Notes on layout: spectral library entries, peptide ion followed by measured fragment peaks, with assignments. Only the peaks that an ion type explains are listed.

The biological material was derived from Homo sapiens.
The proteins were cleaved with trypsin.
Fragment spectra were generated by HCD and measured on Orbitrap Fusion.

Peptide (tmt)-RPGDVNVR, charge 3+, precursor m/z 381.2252
(328.1886, 100)[b4^2] (175.1192, 69)[y1] (230.1699, 58)[tag ion] (434.7467, 56)[b6^2] (388.2310, 50)[y3] (638.3416, 36)[b4-NH3] (487.2982, 31)[y4] (756.4009, 23)[y7]
(158.0916, 22)[y1-NH3] (659.3421, 20)[y6] (602.3278, 17)[y5]
Confidence: 0.99

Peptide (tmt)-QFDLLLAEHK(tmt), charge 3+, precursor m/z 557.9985
(120.0802, 100)[imm F] (376.2743, 76)[y1] (230.1695, 69)[tag ion] (620.3197, 60)[b3] (733.4052, 42)[b4] (846.4915, 28)[b5] (513.3337, 25)[y2] (257.1707, 25)[y2^2]
(713.4116, 15)[y4]
Confidence: 0.99

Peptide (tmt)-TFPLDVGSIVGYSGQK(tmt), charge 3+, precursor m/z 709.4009
(803.4493, 100)[b5] (376.2753, 52)[y1] (1028.5576, 52)[b8-H2O] (868.4727, 51)[y6] (230.1699, 49)[tag ion] (648.3869, 44)[y4] (478.2851, 40)[b2] (561.3552, 40)[y3]
(1046.5714, 39)[b8] (136.0755, 38)[imm Y] (120.0805, 37)[imm F] (967.5388, 22)[y7] (688.4154, 19)[b4] (959.5355, 15)[b7] (811.4488, 15)[y5] (902.5151, 13)[b6]
(326.1720, 12)[internal PLD] (504.3332, 11)[y2] (331.2162, 11)[b1] (1018.5761, 9)[a8]
Confidence: 0.99

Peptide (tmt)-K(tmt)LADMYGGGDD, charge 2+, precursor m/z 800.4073
(230.1693, 100)[tag ion] (509.3102, 69)[b5^2] (886.5728, 64)[b4] (136.0752, 39)[imm Y] (619.3527, 35)[b7^2] (590.8419, 30)[b6^2] (249.0707, 24)[y2] (647.8616, 24)[b8^2]
(587.4258, 23)[b1] (1017.6152, 21)[b5] (733.8879, 20)[b10^2] (287.0977, 18)[internal GGGD] (230.0767, 14)[internal GGD] (134.0440, 12)[y1] (676.3749, 12)[b9^2]
Confidence: 0.99